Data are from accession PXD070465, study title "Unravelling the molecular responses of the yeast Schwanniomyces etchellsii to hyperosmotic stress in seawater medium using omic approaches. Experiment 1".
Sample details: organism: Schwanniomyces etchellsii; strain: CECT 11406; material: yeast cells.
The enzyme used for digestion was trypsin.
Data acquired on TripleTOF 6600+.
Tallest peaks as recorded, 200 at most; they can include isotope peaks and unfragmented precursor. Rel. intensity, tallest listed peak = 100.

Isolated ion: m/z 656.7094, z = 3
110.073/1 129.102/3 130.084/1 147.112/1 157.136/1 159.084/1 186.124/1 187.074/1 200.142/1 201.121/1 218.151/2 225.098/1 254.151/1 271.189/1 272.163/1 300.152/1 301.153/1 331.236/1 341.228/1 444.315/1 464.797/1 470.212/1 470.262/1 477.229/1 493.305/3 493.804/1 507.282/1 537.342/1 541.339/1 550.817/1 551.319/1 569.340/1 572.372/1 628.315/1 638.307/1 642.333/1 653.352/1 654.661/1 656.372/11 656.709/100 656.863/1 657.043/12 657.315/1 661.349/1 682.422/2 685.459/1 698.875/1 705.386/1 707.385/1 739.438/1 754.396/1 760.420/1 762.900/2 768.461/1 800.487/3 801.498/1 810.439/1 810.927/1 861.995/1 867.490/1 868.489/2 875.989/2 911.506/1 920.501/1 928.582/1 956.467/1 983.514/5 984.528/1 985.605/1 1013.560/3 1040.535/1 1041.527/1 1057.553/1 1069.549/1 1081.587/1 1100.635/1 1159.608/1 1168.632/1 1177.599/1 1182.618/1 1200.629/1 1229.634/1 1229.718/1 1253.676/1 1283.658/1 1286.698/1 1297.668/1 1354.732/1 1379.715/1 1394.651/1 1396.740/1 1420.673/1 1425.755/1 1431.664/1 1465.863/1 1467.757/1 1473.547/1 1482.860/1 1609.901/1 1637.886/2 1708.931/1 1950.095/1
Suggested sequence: AIREVLGEDGKDIQIIAK [very high]
PTMs: none
Elemental formula: C86H150N24O28
Theoretical neutral mass: 1967.1051 Da
Precursor error: +0.6 ppm
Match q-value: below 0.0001
Labelled peaks:
129.102  y1-H2O
130.084  y1-NH3
147.112  y1
157.136  a2
186.124  internal-GK
201.121  y2-NH3
218.151  y2
300.152  internal-LGE
301.153  internal-DGK
331.236  y3
341.228  b3
444.315  y4
464.797  y8++
470.262  internal-DIQI
493.305  y9++
493.804  y9++ 13C
550.817  y10++
551.319  y10++ 13C
569.340  b5
572.372  y5
642.333  b12++
656.709  precursor+++
657.043  precursor+++ 13C
682.422  b6
685.459  y6
698.875  b13++
739.438  b7
754.396  b14-NH3++
762.900  b14++
800.487  y7
801.498  y7 13C
810.439  b15-H2O++
810.927  b15-NH3++
868.489  b8
875.989  b16++
911.506  b17++
928.582  y8
983.514  b9
985.605  y9
1040.535  b10
1100.635  y10
1168.632  b11
1283.658  b12
1286.698  y12
1379.715  b13-NH3
1396.740  b13
1637.886  b15